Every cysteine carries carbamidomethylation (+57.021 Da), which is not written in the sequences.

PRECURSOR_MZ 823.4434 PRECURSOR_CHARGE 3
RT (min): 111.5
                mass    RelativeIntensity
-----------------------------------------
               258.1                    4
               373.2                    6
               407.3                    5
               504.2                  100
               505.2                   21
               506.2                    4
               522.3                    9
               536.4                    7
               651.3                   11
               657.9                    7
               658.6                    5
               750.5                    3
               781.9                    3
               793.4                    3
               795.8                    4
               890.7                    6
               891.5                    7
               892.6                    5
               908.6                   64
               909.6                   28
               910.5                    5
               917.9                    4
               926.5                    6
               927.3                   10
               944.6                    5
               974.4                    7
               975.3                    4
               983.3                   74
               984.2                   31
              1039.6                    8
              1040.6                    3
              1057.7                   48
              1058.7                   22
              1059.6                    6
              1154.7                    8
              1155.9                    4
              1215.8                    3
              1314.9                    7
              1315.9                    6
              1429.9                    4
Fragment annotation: [(407.3, "y3"), (504.2, "y4"), (1039.6, "y9"), (1154.7, "y10"), (1057.7, "y20++"), (908.6, "b10"), (1215.8, "b13"), (1314.9, "b14"), (657.9, "b14++"), (1429.9, "b15"), (983.3, "b20++"), (890.7, "b10-H2O"), (891.5, "b10-NH3"), (505.2, "y4 13C"), (892.6, "b10-NH3 13C"), (909.6, "b10 13C"), (1040.6, "y9 13C"), (1315.9, "b14 13C")]
ID: LIAGPAANSLPPIVDPDPLIPCDL (fairly high, 90%)
Mods: only the fixed ones
Theoretical neutral mass: 2467.3032 Da
Backbone bonds with an ion: 7 of 23
Protein's organism: Homo sapiens
Neutral mass: 2467.308 Da
Peptide ends: one end was not made by the enzyme
Residues whose order the peaks leave open: L1-G4, P5-L10, P11-I13, P16-I20, C22-L24

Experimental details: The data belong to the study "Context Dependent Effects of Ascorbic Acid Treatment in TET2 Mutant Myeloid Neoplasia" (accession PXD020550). The sample was obtained from Homo sapiens. TET2 band excised from SDS-PAGE gel, destained, in-gel digested; LC-MS/MS on LTQ Orbitrap Elite; searched in Proteome Discoverer for lysine acetylation, label-free quantification of peptide peak areas. Proteins were subjected to digestion with trypsin. Instrument used: LTQ Orbitrap Elite. Fragmentation used: CID. MS2 resolution: low (0.5 m/z tolerance).